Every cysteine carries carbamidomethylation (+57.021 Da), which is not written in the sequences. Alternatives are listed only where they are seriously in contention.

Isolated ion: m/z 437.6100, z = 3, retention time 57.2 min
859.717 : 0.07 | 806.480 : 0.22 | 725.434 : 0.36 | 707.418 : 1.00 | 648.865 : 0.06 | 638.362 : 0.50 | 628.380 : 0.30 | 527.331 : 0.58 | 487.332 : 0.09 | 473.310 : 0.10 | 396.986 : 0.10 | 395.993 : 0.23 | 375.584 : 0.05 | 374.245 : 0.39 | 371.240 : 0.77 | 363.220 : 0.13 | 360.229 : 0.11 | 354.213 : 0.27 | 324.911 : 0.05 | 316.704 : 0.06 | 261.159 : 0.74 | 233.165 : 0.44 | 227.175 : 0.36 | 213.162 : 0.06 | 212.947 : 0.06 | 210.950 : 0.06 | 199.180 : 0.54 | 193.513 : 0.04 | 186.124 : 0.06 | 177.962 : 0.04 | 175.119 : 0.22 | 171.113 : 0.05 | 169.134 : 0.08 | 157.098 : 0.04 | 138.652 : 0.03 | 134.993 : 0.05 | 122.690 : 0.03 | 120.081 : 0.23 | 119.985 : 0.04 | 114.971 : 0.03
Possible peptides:
1. LLFLVPTGVPVR: firm, 99%
Modified residues: none; Calculated mass: 1309.8122 Da; Explained intensity: 81%; Bonds covered: 8 of 11
Fragment annotation: 175.119 (y1), 371.240 (y3), 186.124 (y3 2+), 527.331 (y5), 628.380 (y6), 725.434 (y7), 363.220 (y7 2+), 227.175 (b2), 374.245 (b3), 487.332 (b4), 354.213 (y3-NH3), 707.418 (y7-H2O), 806.480 (y8-H2O), 199.180 (a2), 157.098 (internal-GV), 213.162 (internal-LV), 233.165 (internal-LF-CO), 261.159 (internal-LF), 360.229 (internal-FLV), 473.310 (internal-LFLV), 120.081 (imm. F)

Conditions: Material from Homo sapiens was analysed. The enzyme used for digestion was trypsin. Precursors were fragmented using HCD.